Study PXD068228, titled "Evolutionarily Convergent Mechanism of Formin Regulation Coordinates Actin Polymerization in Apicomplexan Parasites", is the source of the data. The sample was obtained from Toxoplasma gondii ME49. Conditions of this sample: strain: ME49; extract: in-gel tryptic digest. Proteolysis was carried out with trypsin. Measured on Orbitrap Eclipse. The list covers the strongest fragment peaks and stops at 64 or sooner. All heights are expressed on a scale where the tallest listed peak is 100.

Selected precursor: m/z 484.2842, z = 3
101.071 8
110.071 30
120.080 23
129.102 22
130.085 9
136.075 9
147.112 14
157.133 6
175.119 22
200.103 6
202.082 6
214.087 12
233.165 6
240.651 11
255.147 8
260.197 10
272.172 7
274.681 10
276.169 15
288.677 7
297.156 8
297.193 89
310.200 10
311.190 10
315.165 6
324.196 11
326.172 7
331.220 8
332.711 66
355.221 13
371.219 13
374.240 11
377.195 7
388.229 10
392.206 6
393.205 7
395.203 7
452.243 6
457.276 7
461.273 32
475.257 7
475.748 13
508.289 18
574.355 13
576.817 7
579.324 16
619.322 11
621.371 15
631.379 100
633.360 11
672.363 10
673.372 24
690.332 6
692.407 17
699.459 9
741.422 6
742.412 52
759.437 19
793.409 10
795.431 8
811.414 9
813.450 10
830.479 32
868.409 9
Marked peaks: 631.379 is y6, 742.412 is y7-NH3, 461.273 is y4, 830.479 is y8, 110.071 is imm. H, 129.102 is y1-H2O, 759.437 is y7, 508.289 is b4, 692.407 is b6, 621.371 is b5, 147.112 is y1, 574.355 is y5, 371.219 is y7-H2O²⁺, 374.240 is y3, 260.197 is y2, 813.450 is y8-NH3, 311.190 is b5²⁺, 130.085 is y1-NH3, 297.156 is int LSN-H2O, 101.071 is imm. Q, 395.203 is b3, 377.195 is b3-H2O, 741.422 is y7-H2O, 202.082 is int SN, 315.165 is int LSN, 200.103 is int AQ
Plausible peptides:
- HKELLAQGLSNLK: 99%
Modified residues: none
Precursor mass error: +0.3 ppm
Intensity explained: 48%
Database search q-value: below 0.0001
Protein match: Eukaryotic translation initiation factor 3 subunit C (TGME49_294620, S8GL66)
Stretches of unproven order: H1-E3